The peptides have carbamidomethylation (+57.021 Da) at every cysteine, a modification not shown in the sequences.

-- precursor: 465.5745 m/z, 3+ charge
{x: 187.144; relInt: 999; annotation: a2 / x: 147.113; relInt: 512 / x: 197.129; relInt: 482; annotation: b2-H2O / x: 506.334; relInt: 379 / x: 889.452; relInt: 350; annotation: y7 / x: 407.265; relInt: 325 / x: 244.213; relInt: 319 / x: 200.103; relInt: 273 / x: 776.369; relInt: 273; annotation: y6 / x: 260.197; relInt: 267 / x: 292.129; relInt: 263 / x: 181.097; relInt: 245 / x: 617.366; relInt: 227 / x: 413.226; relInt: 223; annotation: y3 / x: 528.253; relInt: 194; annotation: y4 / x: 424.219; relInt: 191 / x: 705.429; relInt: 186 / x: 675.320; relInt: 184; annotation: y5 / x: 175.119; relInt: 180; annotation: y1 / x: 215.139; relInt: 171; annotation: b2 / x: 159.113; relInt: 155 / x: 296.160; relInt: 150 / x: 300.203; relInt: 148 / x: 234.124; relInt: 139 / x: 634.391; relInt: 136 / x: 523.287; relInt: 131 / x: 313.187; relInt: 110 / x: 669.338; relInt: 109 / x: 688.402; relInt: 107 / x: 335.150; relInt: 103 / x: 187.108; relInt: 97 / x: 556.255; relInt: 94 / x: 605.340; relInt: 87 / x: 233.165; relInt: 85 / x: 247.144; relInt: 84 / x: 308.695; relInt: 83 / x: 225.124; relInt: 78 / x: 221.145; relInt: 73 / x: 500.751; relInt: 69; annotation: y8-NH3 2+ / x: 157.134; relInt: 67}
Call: TIYQLTFDTHR
Confidence: very strong, 99%
PTMs: none
Chemical formula: C63H95N17O19
Monoisotopic mass: 1393.6990 Da
Matched intensity: 37%
Stretches of unproven order: T1-I2, Y3-Q4, T9-H10

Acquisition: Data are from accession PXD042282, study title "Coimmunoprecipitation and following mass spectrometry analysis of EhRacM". The sample is from Entamoeba histolytica HM-1:IMSS. Experimental condition: strain: HM-1:IMSS; material: trophozoites; genotype: empty vector (pEhEx-HA mock); treatment: DSP crosslinking; medium: BIS medium; extract: anti-HA co-immunoprecipitation eluate. The digest was prepared with trypsin. Instrument for these spectra: Orbitrap Fusion Lumos.